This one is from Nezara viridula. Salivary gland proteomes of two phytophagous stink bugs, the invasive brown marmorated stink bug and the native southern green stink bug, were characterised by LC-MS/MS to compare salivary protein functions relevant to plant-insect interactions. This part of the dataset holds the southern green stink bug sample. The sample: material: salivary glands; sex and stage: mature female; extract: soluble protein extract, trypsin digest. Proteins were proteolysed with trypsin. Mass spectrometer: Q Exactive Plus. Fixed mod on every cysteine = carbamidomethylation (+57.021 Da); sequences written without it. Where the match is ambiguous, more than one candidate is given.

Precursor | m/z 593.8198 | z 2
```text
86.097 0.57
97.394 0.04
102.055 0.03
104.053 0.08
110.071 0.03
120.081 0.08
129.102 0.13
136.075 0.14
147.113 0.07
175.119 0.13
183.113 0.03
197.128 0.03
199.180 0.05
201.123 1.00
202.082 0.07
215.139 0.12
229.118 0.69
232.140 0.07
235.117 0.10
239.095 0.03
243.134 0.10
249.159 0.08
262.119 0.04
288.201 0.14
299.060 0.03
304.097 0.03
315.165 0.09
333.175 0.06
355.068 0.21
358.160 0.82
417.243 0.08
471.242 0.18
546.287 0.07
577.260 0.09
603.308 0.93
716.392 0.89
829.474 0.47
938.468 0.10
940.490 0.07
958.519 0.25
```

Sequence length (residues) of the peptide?
10 amino acid residues.

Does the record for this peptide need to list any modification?
None to report.

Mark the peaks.
175.12 is y1 +R; 288.20 is y2 +L; 417.24 is y3 +E; 546.29 is y4 +E; 603.31 is y5 +G; 716.39 is y6 +I; 829.47 is y7 +I; 958.52 is y8 +E; 229.12 is b2 +DL; 358.16 is b3 +E; 471.24 is b4 +I; 201.12 is a2; 215.14 is internal-LE-28; 243.13 is internal-LE; 86.10 is imm(L/I); 102.06 is imm(E)

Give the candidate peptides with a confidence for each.
- DLEIIGEELR (0.99)

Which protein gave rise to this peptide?
Obg-like ATPase 1 (NEZAVI_LOCUS12966, A0A9P0HMG8), residues 143 to 152.

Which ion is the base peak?
The ion observed at m/z 201.123 is a2. It represents the first 2 residues (DL), charge 1+, minus CO.

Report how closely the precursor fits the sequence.
Calculated m/z: 593.8193; error: +0.8 ppm.